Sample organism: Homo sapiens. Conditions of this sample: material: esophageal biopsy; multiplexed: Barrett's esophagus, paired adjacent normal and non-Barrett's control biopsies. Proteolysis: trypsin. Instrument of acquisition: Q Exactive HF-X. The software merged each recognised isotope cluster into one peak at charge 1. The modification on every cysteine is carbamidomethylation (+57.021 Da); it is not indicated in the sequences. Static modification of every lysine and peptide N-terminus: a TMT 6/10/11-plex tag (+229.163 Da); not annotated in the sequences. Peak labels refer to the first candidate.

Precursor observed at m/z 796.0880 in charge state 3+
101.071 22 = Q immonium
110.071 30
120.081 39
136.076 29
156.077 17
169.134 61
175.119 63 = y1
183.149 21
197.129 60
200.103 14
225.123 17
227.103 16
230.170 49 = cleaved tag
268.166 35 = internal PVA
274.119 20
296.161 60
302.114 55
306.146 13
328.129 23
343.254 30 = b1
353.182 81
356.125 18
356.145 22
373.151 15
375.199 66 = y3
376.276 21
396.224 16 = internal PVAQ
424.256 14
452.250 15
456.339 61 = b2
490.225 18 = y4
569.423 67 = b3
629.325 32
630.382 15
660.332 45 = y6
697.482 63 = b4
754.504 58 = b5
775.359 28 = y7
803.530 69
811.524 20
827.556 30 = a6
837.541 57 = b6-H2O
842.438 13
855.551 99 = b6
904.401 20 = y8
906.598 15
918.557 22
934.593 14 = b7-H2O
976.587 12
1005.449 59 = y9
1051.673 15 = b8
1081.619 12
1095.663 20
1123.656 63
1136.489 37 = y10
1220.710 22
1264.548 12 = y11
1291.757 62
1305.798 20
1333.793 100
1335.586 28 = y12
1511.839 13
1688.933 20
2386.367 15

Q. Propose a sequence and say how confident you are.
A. ILLQGTPVAQMTEDAVDAER
Match probability: 0.99

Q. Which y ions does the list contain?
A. y1, y3, y4, y6, y7, y8, y9, y10, y11 and y12.

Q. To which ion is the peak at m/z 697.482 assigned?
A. The ion b4 gives the peak at m/z 697.482; it corresponds to the first 4 residues (ILLQ), charge 1+.

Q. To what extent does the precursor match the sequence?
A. The error is +0.4 ppm relative to the theoretical m/z of 796.0877.

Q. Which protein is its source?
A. Complement C3 (C3, P01024), residues 980 to 999.